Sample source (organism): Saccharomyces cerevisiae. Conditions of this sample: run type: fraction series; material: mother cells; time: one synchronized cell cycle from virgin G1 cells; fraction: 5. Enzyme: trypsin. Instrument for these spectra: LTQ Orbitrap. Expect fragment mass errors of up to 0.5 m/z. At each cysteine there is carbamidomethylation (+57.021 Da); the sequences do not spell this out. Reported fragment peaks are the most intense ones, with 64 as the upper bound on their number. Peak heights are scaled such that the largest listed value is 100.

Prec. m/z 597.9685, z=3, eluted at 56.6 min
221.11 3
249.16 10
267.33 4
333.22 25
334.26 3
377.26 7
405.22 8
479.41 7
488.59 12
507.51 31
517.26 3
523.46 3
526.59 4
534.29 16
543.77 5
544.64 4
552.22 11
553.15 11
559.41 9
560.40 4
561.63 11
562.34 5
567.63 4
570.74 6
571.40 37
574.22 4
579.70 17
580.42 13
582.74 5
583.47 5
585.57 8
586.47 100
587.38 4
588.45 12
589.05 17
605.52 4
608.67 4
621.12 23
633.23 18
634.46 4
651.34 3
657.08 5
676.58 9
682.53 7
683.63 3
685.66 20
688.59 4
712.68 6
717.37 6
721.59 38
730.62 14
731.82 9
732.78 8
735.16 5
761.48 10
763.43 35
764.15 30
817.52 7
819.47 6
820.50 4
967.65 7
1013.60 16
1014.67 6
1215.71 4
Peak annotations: 333.22: y2+ +WK, 559.41: y4+ +PE, 817.52: y6+ +EE, 1013.60: y8+ +PV, 507.51: y8++, 571.40: y9++ +K, 621.12: y10++ +V, 685.66: y11++ +E, 735.16: y12++ +V, 763.43: y13++ +G, 552.22: b5+, 651.34: b6+ +V, 488.59: b9++ +KPV, 553.15: b10++ +E, 730.62: b13++ +EPE, 676.58: y11-H2O++, 249.16: b2-H2O+, 405.22: b4-H2O+, 534.29: b5-H2O+, 633.23: b6-H2O+, 761.48: b7-H2O+, 1215.71: b11-H2O+, 721.59: b13-H2O++, 560.40: y4+ M+1, 1014.67: y8+ M+1
Call: EHGVEVKPVEEPEWK (0.99)
PTMs: none
Calculated monoisotopic mass: 1790.8839 Da
Explained intensity: 51%
Bonds covered: 10 of 14
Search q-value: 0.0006
Source protein: Inositol hexakisphosphate and diphosphoinositol-pentakisphosphate kinase (VIP1, Q06685)
Position in protein: 316-330
Organism: Saccharomyces cerevisiae